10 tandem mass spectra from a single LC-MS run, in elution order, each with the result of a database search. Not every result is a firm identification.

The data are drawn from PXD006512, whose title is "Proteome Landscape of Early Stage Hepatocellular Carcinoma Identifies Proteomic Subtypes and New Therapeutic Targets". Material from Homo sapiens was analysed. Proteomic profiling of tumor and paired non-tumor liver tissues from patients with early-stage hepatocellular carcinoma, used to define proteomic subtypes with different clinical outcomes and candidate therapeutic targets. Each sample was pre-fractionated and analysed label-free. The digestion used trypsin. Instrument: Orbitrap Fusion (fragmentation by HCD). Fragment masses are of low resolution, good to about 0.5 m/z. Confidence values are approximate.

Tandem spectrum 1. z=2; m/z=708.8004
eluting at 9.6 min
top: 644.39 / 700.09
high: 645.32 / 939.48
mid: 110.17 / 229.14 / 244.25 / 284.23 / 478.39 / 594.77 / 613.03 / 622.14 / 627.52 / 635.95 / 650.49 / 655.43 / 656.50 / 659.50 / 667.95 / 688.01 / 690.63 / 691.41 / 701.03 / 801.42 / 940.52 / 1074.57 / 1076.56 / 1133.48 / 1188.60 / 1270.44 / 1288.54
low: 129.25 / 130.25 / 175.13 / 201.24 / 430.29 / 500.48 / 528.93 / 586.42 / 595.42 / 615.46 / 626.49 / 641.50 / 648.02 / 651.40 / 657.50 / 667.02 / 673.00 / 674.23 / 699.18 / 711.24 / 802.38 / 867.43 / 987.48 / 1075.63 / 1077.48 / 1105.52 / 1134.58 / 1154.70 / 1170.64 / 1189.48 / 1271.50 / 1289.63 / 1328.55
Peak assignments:
- y2 +HK, 284.23
- y4 +HG, 478.39
- y5 +D(na), 615.46
- y7 +GE, 801.42
- y8 +W, 987.48
- y9 +S, 1074.57
- y10 +N, 1188.60
- y10^2, 594.77
- y11^2 +E, 659.50
- b2 +VE, 229.14
- b4 +NS, 430.29
- b8, 939.48
- b9 +H, 1076.56
- b10 +G, 1133.48
- b11 +H, 1270.44
- b11^2, 635.95
- y1-H2O, 129.25
- y9-H2O^2, 528.93
- y10-H2O, 1170.64
- y11-H2O^2, 650.49
- b6-H2O, 655.43
- a2, 201.24
- a10, 1105.52
- parent-H2O^2, 700.09
- imm. H, 110.17
- b8 13C, 940.52
- y9 13C, 1075.63
- b9 13C, 1077.48
- b10 13C, 1134.58
- y10 13C, 1189.48
- b11 13C, 1271.50
Possible peptides:
1. VENSWGEDHGHK plus a sodium ion in place of a proton (+21.982 Da), site not determined (0.90)

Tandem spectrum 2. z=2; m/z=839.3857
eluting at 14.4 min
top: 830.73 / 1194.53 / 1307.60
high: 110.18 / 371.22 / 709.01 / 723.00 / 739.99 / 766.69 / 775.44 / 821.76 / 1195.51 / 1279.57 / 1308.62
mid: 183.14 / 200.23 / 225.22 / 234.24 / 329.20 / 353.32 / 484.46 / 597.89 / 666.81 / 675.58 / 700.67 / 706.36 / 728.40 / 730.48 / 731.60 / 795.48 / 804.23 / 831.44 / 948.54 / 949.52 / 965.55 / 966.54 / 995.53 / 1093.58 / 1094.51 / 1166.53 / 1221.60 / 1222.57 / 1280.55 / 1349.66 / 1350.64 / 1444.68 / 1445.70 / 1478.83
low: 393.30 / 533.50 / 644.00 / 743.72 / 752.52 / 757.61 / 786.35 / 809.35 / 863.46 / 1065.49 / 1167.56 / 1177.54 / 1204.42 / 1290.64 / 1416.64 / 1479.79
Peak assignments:
- y2 +SK, 234.24
- y3 +H, 371.22
- y4 +L, 484.46
- y6 +AE(na), 706.36
- y8 +QM, 965.55
- y9 +Q, 1093.58
- y10 +Q, 1221.60
- y11 +Q, 1349.66
- y11^2, 675.58
- y12 +E, 1478.83
- y12^2, 739.99
- b2 +AQ, 200.23
- b3 +E, 329.20
- b10, 1194.53
- b11 +L, 1307.60
- b12 +H, 1444.68
- b12^2, 723.00
- b13^2 +S, 766.69
- y3-H2O, 353.32
- y8-NH3, 948.54
- b2-NH3, 183.14
- b10-NH3, 1177.54
- b11-NH3, 1290.64
- a10, 1166.53
- a12, 1416.64
- parent-H2O^2, 830.73
- imm. H, 110.18
- y9 13C, 1094.51
- b10 13C, 1195.51
- y10 13C, 1222.57
- b11 13C, 1308.62
- y11 13C, 1350.64
- b12 13C, 1445.70
- y12 13C, 1479.79
Possible peptides:
1. AQEQQQQMAELHSK + a sodium ion in place of a proton (+21.982 Da) (site open) (0.90)

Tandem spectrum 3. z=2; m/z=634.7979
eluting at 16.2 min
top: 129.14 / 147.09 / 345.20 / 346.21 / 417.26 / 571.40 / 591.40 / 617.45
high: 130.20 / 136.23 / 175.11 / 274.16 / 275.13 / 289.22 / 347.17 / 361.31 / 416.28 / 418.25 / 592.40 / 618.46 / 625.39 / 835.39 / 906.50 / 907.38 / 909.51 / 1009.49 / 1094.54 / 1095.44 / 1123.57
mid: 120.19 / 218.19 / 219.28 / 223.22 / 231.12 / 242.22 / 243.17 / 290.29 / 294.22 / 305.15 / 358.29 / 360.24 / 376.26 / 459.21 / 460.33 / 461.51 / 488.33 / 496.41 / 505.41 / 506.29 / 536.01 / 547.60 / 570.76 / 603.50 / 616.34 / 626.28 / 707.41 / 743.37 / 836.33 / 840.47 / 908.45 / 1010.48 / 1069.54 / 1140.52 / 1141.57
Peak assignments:
- y1 +K, 147.09
- y7, 835.39
- y8 +A, 906.50
- y9 +Y, 1069.54
- y10 +A, 1140.52
- y10^2, 570.76
- b2 +GA, 129.14
- b6, 571.40
- b10, 1009.49
- b10^2, 505.41
- y2-H2O, 242.22
- b4-H2O, 345.20
- b5-H2O, 416.28
- a8, 743.37
- imm. Y, 136.23
- y7 13C, 836.33
- b10 13C, 1010.48
Possible peptides:
1. GAAYAHAEESIK and a sodium ion in place of a proton (+21.982 Da), position not fixed by the fragments (0.90)

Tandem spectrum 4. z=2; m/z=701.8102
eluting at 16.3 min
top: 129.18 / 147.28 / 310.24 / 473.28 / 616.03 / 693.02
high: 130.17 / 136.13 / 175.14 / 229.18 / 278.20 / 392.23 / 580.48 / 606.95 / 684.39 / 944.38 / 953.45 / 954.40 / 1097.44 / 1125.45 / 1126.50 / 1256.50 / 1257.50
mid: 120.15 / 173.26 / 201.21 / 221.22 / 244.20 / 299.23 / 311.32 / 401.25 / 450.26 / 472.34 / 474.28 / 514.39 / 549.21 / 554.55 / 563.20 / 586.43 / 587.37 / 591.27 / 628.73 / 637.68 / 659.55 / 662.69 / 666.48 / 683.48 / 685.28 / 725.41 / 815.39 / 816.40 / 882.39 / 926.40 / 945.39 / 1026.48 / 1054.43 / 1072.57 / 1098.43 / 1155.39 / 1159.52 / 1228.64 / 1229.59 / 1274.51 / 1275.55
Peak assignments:
- y1 +K, 147.28
- y2 +M, 278.20
- y4 +TA, 450.26
- y7 +DID(na), 815.39
- y8 +E, 944.38
- y9 +K, 1072.57
- y10 +S, 1159.52
- y10^2, 580.48
- y11^2 +A, 616.03
- b3 +GDA, 244.20
- b8, 816.40
- b9 +D(na), 953.45
- b10 +T, 1054.43
- b11 +A, 1125.45
- b12 +M, 1256.50
- b12^2, 628.73
- y1-H2O, 129.18
- y8-H2O, 926.40
- a10, 1026.48
- parent-H2O^2, 693.02
- y8 13C, 945.39
- b9 13C, 954.40
- b11 13C, 1126.50
- b12 13C, 1257.50
Possible peptides:
1. GDASKEDIDTAMK with a sodium ion in place of a proton (+21.982 Da) (unlocalised) (0.90)

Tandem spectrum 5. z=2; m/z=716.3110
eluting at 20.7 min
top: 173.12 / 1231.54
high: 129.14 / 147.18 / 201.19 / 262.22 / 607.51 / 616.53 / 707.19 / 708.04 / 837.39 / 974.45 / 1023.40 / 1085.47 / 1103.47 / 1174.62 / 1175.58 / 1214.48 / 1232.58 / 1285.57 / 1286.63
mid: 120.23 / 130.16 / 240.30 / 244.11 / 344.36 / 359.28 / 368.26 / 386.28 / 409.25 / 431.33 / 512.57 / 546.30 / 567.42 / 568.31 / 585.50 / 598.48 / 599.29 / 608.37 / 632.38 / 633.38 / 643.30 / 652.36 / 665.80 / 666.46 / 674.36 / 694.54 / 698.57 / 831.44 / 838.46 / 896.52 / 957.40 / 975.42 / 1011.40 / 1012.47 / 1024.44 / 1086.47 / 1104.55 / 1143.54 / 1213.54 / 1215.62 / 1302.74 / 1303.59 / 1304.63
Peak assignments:
- y1 +K, 147.18
- y2 +D, 262.22
- y3 +F, 409.25
- y4 +D(na), 546.30
- y5 +Q, 674.36
- y6 +Y, 837.39
- y7 +H, 974.45
- y8 +E, 1103.47
- y9 +Q, 1231.54
- y9^2, 616.53
- y10^2 +V, 665.80
- b2 +TV, 201.19
- b8, 1023.40
- b10 +FD, 1285.57
- b10^2, 643.30
- y1-H2O, 129.14
- y2-H2O, 244.11
- y7-NH3, 957.40
- y9-H2O, 1213.54
- a2, 173.12
- parent-H2O^2, 707.19
- imm. F, 120.23
- y6 13C, 838.46
- y7 13C, 975.42
- b8 13C, 1024.44
- y8 13C, 1104.55
- y9 13C, 1232.58
- b10 13C, 1286.63
Possible peptides:
1. TVQEHYQDFDK + a sodium ion in place of a proton (+21.982 Da) (site open) (0.90)

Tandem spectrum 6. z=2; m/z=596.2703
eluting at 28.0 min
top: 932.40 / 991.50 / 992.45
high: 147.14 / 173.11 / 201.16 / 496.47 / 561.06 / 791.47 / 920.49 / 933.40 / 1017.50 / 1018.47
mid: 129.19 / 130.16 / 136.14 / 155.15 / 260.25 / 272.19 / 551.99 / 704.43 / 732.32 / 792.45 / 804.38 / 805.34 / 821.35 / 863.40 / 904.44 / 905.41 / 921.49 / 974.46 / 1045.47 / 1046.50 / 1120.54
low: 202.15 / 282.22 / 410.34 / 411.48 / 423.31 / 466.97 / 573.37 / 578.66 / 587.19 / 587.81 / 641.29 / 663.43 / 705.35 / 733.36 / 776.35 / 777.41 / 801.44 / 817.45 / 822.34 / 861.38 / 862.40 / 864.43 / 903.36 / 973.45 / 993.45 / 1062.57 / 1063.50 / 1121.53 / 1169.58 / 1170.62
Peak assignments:
- y1 +K, 147.14
- y2 +I, 260.25
- y7, 920.49
- y8 +A, 991.50
- y8^2, 496.47
- y9 +E, 1120.54
- y9^2, 561.06
- b2 +AE, 201.16
- b3 +A, 272.19
- b4 +E(na), 423.31
- b6 +SM, 641.29
- b7 +Y, 804.38
- b8 +Q, 932.40
- b9 +I, 1045.47
- y1-H2O, 129.19
- y1-NH3, 130.16
- y7-NH3, 903.36
- y8-H2O, 973.45
- y8-NH3, 974.46
- y9-H2O^2, 551.99
- a2, 173.11
- a7, 776.35
- a8, 904.44
- imm. Y, 136.14
- b7 13C, 805.34
- y7 13C, 921.49
- b8 13C, 933.40
- y8 13C, 992.45
- b9 13C, 1046.50
- y9 13C, 1121.53
Possible peptides:
1. AEAESMYQIK plus a sodium ion in place of a proton (+21.982 Da), site not determined (0.90)

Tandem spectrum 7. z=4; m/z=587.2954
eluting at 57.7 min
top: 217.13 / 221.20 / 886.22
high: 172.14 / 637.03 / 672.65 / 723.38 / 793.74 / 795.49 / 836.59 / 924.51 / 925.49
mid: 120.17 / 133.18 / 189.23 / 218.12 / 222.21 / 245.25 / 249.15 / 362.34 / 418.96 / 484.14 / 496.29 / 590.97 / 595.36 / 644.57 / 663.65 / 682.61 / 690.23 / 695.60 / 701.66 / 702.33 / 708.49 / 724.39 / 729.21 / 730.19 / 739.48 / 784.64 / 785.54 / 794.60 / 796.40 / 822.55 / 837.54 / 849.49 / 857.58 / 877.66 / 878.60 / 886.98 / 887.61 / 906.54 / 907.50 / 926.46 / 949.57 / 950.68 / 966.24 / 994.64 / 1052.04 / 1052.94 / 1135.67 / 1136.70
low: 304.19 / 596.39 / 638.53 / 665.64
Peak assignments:
- y6, 723.38
- y6^2, 362.34
- y7 +I, 836.59
- y8 +I, 949.57
- y9 +W, 1135.67
- y10^2 +H, 637.03
- y11^2 +A, 672.65
- y12^2 +L, 729.21
- y13^2 +E, 793.74
- y14^2 +Q, 857.58
- y15^2 +G, 886.22
- y16^2 +C(cam), 966.24
- y16^3, 644.57
- y17^2 +G, 994.64
- y18^3 +G, 682.61
- y19^3 +G, 701.66
- b2 +ML, 245.25
- a2, 217.13
- y17^3 or y11-H2O^2, 663.65
- y6 13C, 724.39
- y7 13C, 837.54
- y9 13C, 1136.70
Possible peptides:
1. MLGGGC(cam)GQELAHWIIHGRPEK (0.99)

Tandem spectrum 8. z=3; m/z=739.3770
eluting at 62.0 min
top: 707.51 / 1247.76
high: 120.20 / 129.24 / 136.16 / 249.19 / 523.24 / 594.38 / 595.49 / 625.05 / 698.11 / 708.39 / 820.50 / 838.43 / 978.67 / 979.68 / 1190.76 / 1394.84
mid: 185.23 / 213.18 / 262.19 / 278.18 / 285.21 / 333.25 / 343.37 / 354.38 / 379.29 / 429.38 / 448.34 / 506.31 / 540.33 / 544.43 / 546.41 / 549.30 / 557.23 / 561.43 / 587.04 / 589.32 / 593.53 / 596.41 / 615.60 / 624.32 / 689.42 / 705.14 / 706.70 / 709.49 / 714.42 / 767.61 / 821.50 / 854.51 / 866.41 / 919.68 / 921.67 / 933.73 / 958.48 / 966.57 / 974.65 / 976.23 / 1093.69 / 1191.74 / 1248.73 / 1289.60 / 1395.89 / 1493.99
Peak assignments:
- y3 +K(cam)YR, 523.24
- y3^2, 262.19
- y4 +A, 594.38
- y5 +L, 707.51
- y5^2, 354.38
- y6 +L, 820.50
- y7 +T, 921.67
- y8 +G, 978.67
- y9 +D, 1093.69
- y10 +P, 1190.76
- y11 +G, 1247.76
- y12 +F, 1394.84
- y12^2, 698.11
- y13 +V, 1493.99
- y3-NH3, 506.31
- y10-H2O^2, 587.04
- y11-H2O^2, 615.60
- b16-H2O^2, 838.43
- a2, 249.19
- a5 or y11^2, 624.32
- imm. F, 120.20
- imm. Y, 136.16
- y5 13C, 708.39
- y6 13C, 821.50
- y10 13C, 1191.74
- y11 13C, 1248.73
- y12 13C, 1395.89
Possible peptides:
1. LYNTC(cam)AVFGPDGTLLAK(cam)YR (0.70)
2. other (0.30)

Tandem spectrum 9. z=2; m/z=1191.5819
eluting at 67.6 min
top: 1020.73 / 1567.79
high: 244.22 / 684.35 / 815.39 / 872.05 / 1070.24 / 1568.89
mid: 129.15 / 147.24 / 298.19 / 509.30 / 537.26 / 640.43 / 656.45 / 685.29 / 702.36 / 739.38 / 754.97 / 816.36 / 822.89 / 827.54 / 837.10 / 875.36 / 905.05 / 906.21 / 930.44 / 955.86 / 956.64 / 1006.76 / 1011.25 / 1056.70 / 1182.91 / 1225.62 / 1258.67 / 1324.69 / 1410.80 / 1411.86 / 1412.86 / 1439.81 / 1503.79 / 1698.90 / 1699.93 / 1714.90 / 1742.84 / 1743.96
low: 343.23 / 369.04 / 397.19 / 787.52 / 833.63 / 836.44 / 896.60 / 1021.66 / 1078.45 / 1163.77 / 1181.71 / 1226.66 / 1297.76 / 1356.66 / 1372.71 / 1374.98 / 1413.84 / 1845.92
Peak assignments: no ion series assigned
Possible peptides: unknown

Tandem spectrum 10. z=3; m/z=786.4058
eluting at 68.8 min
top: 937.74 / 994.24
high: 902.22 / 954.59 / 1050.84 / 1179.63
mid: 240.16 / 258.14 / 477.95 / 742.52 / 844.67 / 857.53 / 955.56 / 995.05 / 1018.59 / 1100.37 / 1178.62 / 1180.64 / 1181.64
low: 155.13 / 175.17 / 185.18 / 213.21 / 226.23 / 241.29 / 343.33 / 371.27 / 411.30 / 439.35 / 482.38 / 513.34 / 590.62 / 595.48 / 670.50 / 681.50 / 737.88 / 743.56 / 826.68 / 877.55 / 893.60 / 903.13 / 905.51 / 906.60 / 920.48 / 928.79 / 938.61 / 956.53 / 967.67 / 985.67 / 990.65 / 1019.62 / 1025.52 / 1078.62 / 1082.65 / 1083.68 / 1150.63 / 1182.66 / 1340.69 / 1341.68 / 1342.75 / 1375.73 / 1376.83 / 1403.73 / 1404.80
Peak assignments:
- y1 +R, 175.17
- y3 +HV, 411.30
- y4 +A, 482.38
- y5 +L, 595.48
- y6 +F, 742.52
- y7 +D, 857.53
- y8 +P, 954.59
- y8^2, 477.95
- y9 +A, 1025.52
- y9^2, 513.34
- y10 +G, 1082.65
- y11 +P, 1179.63
- y11^2, 590.62
- y12^2 +C(cam), 670.50
- y16^2, 902.22
- y17^2 +A, 937.74
- y18^2 +L, 994.24
- y19^2 +L, 1050.84
- y20^2 +V, 1100.37
- b3 +GTV, 258.14
- b4 +L, 371.27
- b9, 905.51
- b10 +I, 1018.59
- b11 +C(cam), 1178.62
- b14 +PGA, 1403.73
- b3-H2O, 240.16
- a9, 877.55
- a14, 1375.73
- y6 13C, 743.56
- b9 13C, 906.60
- y8 13C, 955.56
- b10 13C, 1019.62
- y10 13C, 1083.68
- y11 13C, 1180.64
- b14 13C, 1404.80
Possible peptides:
1. GTVLLADNVIC(cam)PGAPDFLAHVR, carrying a sodium ion in place of a proton (+21.982 Da) at an undetermined site (0.90)